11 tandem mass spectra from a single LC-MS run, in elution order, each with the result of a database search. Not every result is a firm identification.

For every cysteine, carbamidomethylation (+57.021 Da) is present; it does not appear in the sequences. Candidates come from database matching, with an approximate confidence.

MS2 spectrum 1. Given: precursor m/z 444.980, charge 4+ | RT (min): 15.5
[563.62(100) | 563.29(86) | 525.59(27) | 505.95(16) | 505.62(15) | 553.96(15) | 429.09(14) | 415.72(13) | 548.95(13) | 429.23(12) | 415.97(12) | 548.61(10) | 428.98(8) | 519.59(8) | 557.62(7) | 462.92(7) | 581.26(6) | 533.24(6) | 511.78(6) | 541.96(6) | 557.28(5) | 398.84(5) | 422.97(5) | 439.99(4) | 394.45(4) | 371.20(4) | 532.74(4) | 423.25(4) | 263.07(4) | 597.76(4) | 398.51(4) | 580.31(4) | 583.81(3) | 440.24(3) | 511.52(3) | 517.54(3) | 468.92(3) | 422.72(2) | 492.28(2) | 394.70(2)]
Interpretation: M[Oxidation]DRAKEERERGVTIA
Estimated probability: 65%
What each peak is: 263.07 b2; 428.98 prec-CH4SO^4+; 429.23 prec-CH4SO^4+ isotope; 505.62 y13^3+; 505.95 y13^3+ isotope; 525.59 b13^3+; 563.29 b14^3+; 563.62 b14^3+ isotope; 580.31 y10^2+

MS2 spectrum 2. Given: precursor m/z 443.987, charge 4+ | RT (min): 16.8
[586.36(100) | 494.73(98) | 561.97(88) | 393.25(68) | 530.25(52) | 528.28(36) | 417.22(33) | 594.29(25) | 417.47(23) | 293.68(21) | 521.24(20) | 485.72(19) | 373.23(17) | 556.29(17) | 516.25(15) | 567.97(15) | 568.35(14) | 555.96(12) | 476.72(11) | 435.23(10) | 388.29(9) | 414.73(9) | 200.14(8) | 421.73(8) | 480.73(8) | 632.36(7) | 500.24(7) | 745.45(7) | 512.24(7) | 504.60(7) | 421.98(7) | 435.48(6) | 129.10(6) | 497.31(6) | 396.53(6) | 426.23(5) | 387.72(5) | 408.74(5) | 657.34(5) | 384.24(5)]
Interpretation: KN[Ammonia-loss]GFREGSEAKPKVATA
Estimated probability: 35%
What each peak is: 200.14 internal AK; 293.68 y6^2+; 384.24 y8-H2O^2+; 393.25 y8^2+; 396.53 b11^3+; 485.72 b9-H2O^2+; 494.73 b9^2+; 497.31 internal PKVAT; 504.60 b14^3+; 521.24 b10-H2O^2+; 528.28 b15^3+; 530.25 b10^2+; 561.97 b16^3+; 568.35 y6-H2O; 586.36 y6; 594.29 b11^2+

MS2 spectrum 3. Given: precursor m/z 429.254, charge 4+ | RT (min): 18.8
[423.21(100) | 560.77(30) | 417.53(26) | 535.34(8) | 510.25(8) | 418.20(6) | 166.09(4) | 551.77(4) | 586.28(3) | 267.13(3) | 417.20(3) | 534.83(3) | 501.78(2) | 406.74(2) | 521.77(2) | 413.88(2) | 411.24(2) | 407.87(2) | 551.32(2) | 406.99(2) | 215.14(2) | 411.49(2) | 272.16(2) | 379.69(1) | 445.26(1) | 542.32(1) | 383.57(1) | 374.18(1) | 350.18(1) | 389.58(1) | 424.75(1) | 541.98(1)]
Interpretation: TRNKLVTEEVAAKVR
Estimated probability: 40%
What each peak is: 424.75 prec-H2O^4+; 501.78 y9^2+; 542.32 y10-H2O^2+; 551.32 y10^2+

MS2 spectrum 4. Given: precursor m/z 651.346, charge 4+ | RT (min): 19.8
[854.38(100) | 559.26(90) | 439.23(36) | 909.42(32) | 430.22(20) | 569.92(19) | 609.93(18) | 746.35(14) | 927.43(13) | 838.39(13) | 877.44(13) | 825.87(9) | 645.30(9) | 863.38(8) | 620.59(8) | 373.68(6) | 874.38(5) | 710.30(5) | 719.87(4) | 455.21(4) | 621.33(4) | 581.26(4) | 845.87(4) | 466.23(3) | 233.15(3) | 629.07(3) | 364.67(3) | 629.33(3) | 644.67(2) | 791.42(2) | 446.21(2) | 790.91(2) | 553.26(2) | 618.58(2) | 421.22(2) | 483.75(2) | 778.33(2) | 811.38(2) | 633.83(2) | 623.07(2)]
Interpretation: AAVARAAGPGQAAAPAPERERERADL isolated at M+1
Estimated probability: 60%
What each peak is: 719.87 y12^2+; 790.91 y14^2+; 791.42 y14^2+ isotope

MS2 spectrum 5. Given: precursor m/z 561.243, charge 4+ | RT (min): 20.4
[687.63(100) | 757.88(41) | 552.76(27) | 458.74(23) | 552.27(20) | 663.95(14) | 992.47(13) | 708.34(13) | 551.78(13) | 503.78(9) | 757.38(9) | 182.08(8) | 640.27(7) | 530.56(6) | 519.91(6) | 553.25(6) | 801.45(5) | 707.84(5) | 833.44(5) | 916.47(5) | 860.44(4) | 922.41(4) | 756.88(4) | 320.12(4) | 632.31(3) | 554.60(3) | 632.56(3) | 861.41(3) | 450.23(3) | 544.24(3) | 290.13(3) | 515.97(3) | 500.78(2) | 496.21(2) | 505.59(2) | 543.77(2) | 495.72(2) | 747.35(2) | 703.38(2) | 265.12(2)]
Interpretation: no confident match

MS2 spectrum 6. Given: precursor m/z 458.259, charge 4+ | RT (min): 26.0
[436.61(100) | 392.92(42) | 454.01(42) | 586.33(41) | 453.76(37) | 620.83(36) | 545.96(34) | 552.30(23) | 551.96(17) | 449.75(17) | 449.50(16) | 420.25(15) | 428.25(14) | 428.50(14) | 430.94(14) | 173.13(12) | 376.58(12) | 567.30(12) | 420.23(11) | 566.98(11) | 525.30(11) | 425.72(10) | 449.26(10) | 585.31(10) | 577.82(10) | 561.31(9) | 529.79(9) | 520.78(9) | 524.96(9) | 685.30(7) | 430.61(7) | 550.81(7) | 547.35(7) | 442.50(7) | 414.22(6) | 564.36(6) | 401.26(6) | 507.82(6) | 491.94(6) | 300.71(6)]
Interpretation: none found

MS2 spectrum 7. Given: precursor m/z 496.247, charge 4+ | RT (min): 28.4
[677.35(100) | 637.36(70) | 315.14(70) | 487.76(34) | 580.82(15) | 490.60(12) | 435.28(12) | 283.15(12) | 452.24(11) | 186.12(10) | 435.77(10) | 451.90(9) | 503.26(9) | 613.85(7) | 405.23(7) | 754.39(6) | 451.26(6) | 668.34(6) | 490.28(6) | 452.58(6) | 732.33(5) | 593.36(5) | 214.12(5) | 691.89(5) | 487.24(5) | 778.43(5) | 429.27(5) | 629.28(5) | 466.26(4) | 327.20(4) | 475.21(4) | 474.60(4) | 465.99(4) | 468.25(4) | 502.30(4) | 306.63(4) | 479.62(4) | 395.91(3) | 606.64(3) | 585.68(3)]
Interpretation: NRGM[Oxidation]PGPGERIATGRSFY
Estimated probability: 60%
What each peak is: 306.63 b6-NH3^2+; 315.14 b6^2+; 475.21 b4; 503.26 y14^3+; 629.28 b6; 754.39 y14^2+

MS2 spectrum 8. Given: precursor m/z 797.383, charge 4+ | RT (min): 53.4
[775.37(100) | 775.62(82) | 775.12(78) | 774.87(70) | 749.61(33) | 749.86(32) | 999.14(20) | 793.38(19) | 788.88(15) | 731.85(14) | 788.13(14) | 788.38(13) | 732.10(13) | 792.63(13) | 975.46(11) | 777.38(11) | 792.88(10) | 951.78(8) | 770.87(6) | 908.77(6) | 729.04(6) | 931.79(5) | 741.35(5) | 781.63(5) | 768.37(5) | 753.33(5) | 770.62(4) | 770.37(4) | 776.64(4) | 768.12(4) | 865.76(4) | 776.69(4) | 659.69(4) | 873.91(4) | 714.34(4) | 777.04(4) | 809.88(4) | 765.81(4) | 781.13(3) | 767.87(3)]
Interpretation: no confident match

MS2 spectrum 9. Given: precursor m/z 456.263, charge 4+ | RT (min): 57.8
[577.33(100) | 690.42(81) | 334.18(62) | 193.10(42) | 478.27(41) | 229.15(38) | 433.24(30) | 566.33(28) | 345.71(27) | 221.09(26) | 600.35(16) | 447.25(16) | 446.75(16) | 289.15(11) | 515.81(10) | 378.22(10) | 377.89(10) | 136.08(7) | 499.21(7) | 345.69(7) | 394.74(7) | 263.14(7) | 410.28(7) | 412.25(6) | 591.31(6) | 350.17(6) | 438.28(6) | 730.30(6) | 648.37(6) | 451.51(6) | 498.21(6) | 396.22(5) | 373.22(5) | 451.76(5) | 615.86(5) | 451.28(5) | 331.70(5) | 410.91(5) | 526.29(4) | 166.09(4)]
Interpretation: VKSFEVTELPVRAAKF isolated at M+1
Estimated probability: 90%
Molecular formula: C85H137N21O23 | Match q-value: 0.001 | Protein match: Coatomer subunit beta' (CHLRE_02g118500v5, A8JGS8) | Protein's organism: Chlamydomonas reinhardtii
What each peak is: 166.09 y1; 345.69 b6^2+; 377.89 y10^3+; 378.22 y10^3+ isotope; 394.74 y7^2+; 396.22 b7^2+; 410.91 y11^3+; 451.28 y8^2+; 451.51 prec-H2O^4+; 451.76 prec-NH3^4+; 515.81 y9^2+; 566.33 y10^2+; 591.31 b5; 615.86 y11^2+

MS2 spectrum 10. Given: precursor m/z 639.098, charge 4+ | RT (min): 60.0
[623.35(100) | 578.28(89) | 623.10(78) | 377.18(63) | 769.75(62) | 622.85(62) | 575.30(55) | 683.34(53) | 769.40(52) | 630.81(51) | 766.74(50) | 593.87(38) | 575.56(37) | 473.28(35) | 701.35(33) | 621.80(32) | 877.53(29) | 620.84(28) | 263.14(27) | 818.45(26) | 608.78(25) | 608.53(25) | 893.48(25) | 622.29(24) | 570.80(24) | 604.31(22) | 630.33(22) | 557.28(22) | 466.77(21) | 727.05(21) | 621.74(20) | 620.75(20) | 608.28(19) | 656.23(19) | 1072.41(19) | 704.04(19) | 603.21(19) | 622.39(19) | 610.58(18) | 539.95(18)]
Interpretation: unidentified

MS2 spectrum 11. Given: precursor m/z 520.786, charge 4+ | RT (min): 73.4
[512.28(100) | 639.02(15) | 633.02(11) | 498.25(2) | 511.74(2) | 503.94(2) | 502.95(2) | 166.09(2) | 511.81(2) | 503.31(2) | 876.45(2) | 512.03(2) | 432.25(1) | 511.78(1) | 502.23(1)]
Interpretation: unidentified

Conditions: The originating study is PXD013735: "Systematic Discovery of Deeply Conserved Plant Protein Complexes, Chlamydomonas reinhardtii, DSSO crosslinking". Sample: Chlamydomonas reinhardtii. Co-fractionation and crosslinking mass spectrometry to discover conserved protein complexes in Chlamydomonas reinhardtii. A native cell extract was separated by size exclusion chromatography. Each fraction was crosslinked with DSSO and digested with trypsin or chymotrypsin, and each digest was run twice. Conditions of this sample: run type: fraction series; strain: UTEX 90; material: whole-cell native extract; treatment: DSSO crosslinking (0.5 mM, 1 hour); extract: size exclusion chromatography fraction of native extract; fraction: SEC fraction 13. Proteolysis was carried out with chymotrypsin. Fragment spectra were generated by CID and measured on Orbitrap Fusion Lumos.